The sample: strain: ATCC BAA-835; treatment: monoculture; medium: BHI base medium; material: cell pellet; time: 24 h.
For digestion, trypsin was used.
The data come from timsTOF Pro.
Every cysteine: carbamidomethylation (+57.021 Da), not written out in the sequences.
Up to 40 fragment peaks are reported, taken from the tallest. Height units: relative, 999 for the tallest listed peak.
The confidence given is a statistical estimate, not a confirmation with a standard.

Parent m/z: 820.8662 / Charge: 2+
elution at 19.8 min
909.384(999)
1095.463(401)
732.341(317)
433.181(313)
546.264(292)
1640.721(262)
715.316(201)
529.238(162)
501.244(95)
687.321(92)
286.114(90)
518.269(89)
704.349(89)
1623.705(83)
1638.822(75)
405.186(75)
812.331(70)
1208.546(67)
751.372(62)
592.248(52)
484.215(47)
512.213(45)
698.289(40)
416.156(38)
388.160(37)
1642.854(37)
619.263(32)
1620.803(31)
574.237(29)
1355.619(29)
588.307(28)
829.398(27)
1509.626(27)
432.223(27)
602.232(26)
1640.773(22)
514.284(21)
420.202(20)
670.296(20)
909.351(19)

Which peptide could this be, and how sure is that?
* NGNFIWPGYGDNMR: very high, 99%

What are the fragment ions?
286.114 b3; 405.186 a4; 416.156 b4-NH3; 420.202 y3; 432.223 GNFI internal; 433.181 b4; 518.269 a5; 529.238 b5-NH3; 546.264 b5; 574.237 y5-H2O; 592.248 y5; 704.349 a6; 715.316 b6-NH3; 732.341 b6; 812.331 y7; 829.398 b7; 909.384 y8; 1095.463 y9; 1208.546 y10; 1355.619 y11; 1640.721 p